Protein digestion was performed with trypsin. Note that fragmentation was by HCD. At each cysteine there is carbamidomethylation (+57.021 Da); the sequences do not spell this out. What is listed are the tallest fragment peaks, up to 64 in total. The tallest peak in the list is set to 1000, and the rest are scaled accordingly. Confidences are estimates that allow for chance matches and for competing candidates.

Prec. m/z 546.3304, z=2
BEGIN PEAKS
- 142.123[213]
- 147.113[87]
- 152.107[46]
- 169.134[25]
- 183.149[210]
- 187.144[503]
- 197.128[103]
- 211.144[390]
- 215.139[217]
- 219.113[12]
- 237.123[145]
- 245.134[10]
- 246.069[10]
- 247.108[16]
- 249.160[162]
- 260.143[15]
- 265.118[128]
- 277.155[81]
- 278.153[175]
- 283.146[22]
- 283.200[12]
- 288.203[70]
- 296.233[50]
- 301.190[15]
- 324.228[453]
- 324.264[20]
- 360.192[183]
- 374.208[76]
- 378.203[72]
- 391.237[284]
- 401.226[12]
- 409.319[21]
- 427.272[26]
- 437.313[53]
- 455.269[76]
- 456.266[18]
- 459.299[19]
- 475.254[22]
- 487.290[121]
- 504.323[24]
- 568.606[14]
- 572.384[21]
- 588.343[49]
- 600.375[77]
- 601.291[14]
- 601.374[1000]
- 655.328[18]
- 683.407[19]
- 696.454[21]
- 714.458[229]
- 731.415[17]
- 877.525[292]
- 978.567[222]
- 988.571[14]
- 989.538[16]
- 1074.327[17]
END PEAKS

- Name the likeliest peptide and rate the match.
  ITYLPIIMK
Assignment confidence: 0.99

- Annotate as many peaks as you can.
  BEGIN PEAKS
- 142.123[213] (?)
- 147.113[87] (y1)
- 152.107[46] (?)
- 169.134[25] (?)
- 183.149[210] (internal LP-CO)
- 187.144[503] (a2)
- 197.128[103] (b2-H2O)
- 211.144[390] (internal LP)
- 215.139[217] (b2)
- 219.113[12] (?)
- 237.123[145] (internal TY-CO)
- 245.134[10] (internal IM)
- 246.069[10] (?)
- 247.108[16] (internal TY-H2O)
- 249.160[162] (internal YL-CO)
- 260.143[15] (y2-H2O)
- 265.118[128] (internal TY)
- 277.155[81] (internal YL)
- 278.153[175] (y2)
- 283.146[22] (?)
- 283.200[12] (?)
- 288.203[70] (?)
- 296.233[50] (?)
- 301.190[15] (y5^2+)
- 324.228[453] (internal LPI)
- 324.264[20] (?)
- 360.192[183] (b3-H2O)
- 374.208[76] (y3-NH3)
- 378.203[72] (b3)
- 391.237[284] (y3)
- 401.226[12] (?)
- 409.319[21] (?)
- 427.272[26] (?)
- 437.313[53] (internal LPII)
- 455.269[76] (internal PIIM)
- 456.266[18] (?)
- 459.299[19] (?)
- 475.254[22] (internal TYLP)
- 487.290[121] (y4-NH3)
- 504.323[24] (y4)
- 568.606[14] (?)
- 572.384[21] (?)
- 588.343[49] (b5)
- 600.375[77] (?)
- 601.291[14] (?)
- 601.374[1000] (y5)
- 655.328[18] (?)
- 683.407[19] (b6-H2O)
- 696.454[21] (?)
- 714.458[229] (y6)
- 731.415[17] (?)
- 877.525[292] (y7)
- 978.567[222] (y8)
- 988.571[14] (?)
- 989.538[16] (?)
- 1074.327[17] (?)
END PEAKS

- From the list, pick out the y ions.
  y1, y2, y3, y4, y5, y6, y7 and y8.

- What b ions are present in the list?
  b2, b3 and b5.

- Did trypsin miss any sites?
  No site was missed.